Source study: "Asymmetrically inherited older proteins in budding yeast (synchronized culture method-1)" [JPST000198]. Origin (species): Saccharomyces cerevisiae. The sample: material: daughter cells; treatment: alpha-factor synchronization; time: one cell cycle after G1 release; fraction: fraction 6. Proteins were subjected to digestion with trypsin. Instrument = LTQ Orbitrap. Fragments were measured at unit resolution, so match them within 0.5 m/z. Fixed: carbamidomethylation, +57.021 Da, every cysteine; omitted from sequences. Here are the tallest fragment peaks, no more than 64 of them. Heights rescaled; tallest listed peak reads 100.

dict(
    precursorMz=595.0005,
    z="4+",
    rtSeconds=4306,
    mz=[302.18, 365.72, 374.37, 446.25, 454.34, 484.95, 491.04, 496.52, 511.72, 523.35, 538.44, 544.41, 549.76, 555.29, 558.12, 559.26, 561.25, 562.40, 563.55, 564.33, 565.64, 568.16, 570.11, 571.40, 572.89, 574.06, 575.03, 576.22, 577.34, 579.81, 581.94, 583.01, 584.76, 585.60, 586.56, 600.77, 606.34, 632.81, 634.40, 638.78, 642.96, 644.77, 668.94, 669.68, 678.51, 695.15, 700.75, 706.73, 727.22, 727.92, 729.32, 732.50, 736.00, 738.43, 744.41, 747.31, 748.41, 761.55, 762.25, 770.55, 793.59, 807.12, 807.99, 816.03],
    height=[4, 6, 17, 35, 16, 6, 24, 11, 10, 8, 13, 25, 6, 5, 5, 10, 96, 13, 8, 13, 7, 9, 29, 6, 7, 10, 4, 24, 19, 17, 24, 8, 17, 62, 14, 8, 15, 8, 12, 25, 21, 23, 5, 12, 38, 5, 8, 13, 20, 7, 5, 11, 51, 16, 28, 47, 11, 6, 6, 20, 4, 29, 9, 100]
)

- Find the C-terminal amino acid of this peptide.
  Lysine, symbol K.

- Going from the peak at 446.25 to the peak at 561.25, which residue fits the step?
  For a gap of 115.00, the match is aspartate (D), with residue mass 115.03.

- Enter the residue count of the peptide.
  Peptide length = 20 residues.

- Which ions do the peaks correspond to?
  - y4, 446.25
- y5, 561.25
- y6, 747.31
- y6^2, 374.37
- y7^2, 454.34
- b11^2, 642.96
- b12^2, 678.51
- b13^2, 736.00
- b14^2, 816.03
- y6-H2O, 729.32
- y5 M+1, 562.40
- y6 M+1, 748.41

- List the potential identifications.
  QHMANEMAHYAADCWDGELK
Est. probability: 99%

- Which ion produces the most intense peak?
  The ion observed at m/z 816.03 is b14^2. It represents the first 14 residues (QHMANEMAHYAADC), charge 2+.

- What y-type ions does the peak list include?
  y4, y5, y6 and y7.

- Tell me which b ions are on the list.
  b11, b12, b13 and b14.

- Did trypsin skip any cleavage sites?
  No missed cleavages.